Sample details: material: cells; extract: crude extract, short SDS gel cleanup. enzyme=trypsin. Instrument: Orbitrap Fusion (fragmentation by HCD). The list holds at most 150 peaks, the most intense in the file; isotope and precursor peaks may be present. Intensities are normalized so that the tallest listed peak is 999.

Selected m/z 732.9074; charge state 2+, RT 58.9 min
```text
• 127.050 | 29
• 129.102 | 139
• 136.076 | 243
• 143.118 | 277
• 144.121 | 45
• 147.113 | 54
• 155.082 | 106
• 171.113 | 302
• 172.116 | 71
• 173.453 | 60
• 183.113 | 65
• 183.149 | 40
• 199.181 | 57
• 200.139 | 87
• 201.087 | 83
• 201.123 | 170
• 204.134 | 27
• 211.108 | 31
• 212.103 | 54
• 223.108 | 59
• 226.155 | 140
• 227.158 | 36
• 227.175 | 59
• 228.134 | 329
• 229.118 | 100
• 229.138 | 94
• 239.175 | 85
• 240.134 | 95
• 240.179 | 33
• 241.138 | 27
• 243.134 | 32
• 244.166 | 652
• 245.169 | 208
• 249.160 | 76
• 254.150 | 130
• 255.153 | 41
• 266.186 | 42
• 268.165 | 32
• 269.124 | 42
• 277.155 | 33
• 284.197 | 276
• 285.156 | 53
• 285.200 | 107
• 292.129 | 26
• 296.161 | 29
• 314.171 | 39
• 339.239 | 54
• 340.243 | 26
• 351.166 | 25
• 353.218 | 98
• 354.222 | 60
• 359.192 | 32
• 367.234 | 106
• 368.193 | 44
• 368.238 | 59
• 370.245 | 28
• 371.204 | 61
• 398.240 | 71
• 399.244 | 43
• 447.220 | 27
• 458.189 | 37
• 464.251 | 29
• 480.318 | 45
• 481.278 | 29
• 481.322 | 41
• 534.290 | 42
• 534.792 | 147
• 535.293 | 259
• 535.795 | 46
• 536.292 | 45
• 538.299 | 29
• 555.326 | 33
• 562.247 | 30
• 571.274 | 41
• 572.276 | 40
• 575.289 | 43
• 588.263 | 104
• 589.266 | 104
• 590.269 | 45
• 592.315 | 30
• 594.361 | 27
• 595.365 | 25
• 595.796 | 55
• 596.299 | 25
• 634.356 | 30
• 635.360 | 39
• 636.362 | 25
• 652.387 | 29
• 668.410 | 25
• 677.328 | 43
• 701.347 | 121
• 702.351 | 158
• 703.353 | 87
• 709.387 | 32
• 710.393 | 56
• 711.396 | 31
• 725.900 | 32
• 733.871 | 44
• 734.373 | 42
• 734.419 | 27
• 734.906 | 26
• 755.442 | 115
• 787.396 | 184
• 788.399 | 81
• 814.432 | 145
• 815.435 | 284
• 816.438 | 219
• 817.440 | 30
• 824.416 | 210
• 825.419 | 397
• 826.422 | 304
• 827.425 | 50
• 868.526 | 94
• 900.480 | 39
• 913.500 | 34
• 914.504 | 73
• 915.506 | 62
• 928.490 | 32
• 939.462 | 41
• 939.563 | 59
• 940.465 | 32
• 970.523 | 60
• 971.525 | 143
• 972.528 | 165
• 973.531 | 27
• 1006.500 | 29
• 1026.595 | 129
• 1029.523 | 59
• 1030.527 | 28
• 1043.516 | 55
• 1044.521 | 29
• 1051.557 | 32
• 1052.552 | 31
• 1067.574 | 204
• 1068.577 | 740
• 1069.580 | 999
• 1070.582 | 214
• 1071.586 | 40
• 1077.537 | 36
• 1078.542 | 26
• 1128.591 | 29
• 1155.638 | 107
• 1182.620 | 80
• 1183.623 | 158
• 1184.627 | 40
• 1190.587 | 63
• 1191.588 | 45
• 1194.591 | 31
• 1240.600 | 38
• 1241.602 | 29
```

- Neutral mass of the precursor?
  The expression (m/z − 1.00728) × 2 evaluates to 1463.800 Da.

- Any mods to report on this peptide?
  Negative.

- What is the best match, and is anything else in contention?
  GLLNPGVIINDDPK [confident]

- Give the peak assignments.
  [(129.102, "y1-18"), (143.118, "a2"), (144.121, "a2 iso1"), (147.113, "y1"), (171.113, "b2"), (172.116, "b2 iso1"), (226.155, "y2-18"), (227.158, "y2-18 iso1"), (244.166, "y2"), (245.169, "y2 iso1"), (254.150, "internal-PGV"), (255.153, "internal-PGV iso1"), (266.186, "b3-18"), (269.124, "internal-NPG"), (284.197, "b3"), (285.200, "b3 iso1"), (359.192, "y3"), (367.234, "internal-PGVI"), (368.193, "internal-NPGV"), (368.238, "internal-PGVI iso1"), (370.245, "a4"), (398.240, "b4"), (458.189, "internal-INDD"), (480.318, "internal-PGVII"), (534.290, "y10^2+"), (535.293, "b6-17"), (536.292, "b6-17 iso1"), (588.263, "y5"), (594.361, "internal-PGVIIN"), (634.356, "b7-17"), (701.347, "y6"), (814.432, "y7"), (913.500, "y8"), (970.523, "y9"), (1067.574, "y10")]
Looks chimeric with: ILYAMNDLAISSR [z=2] - b2 227.175, b5 592.315, y9 1006.500, y10 1077.537, y11 1240.600